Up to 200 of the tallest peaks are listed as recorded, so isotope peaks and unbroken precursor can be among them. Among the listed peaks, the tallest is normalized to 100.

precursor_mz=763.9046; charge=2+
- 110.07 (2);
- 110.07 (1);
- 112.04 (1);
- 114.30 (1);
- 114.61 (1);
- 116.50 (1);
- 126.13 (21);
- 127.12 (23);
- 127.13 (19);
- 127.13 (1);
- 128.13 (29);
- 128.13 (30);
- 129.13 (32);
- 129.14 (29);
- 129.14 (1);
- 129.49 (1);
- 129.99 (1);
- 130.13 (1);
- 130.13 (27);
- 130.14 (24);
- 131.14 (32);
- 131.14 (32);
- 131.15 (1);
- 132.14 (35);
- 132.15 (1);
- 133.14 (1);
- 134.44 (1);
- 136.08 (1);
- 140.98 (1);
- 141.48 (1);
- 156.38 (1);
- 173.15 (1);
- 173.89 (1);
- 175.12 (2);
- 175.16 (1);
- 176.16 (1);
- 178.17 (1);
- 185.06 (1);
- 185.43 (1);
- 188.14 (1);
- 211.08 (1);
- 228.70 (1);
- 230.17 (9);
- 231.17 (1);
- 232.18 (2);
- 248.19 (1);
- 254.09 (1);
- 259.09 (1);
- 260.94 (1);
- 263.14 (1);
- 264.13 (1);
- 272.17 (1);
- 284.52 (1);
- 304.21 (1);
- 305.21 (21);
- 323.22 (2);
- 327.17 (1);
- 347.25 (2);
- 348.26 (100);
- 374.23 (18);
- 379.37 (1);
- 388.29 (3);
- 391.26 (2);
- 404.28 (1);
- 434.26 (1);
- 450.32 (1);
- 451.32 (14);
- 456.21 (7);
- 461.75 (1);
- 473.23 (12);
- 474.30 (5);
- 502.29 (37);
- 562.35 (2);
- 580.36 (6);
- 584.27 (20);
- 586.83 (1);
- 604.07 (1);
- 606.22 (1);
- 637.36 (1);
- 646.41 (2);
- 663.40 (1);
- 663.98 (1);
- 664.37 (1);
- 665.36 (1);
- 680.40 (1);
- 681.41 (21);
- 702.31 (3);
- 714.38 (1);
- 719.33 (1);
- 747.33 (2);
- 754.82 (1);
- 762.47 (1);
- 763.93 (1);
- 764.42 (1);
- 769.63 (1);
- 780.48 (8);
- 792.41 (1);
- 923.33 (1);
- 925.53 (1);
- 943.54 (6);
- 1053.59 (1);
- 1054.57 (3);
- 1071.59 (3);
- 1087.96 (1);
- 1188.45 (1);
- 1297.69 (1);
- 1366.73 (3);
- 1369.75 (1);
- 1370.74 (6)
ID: (+304.21)-C(+47.98)QYVTEK(+304.21)
Posterior probability: 90%
Next best: nothing close
Molecular formula: C53[13C]14H109N11[15N]4O22S
Theoretical neutral mass: 1525.7943 Da
Precursor error: +0.2 ppm
Explained intensity: 65%
Backbone bonds with an ion: 6 of 6
Interpreted peaks: y(1) (451.32); y(2) (580.36); y(3) (681.41); y(4) (780.48); y(5) (943.54); y(6) (1071.59); b(1) (456.21); b(2) (584.27); b(3) (747.33); y(2)-18 (562.35); y(3)-18 (663.40); y(4)-18 (762.47); y(5)-18 (925.53); y(6)-18 (1053.59); y(6)-17 (1054.57); a(3) (719.33); imm Y (136.08); tag ion (305.21); tag reporter (126.13); tag reporter (127.12); tag reporter (127.13); tag reporter (127.13); tag reporter (128.13); tag reporter (128.13); tag reporter (129.13); tag reporter (129.14); tag reporter (129.14); tag reporter (130.13); tag reporter (130.13); tag reporter (130.14); tag reporter (131.14); tag reporter (131.14); tag reporter (131.15); tag reporter (132.14); tag reporter (132.15); tag reporter (133.14)

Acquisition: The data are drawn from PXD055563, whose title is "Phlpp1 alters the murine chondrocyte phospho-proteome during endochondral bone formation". Source organism: Mus musculus. Conditions of this sample: material: chondrocytes; extract: total protein (unenriched); fraction: 10. Proteins were subjected to digestion with trypsin. What were the spectra measured on? Orbitrap Fusion Lumos.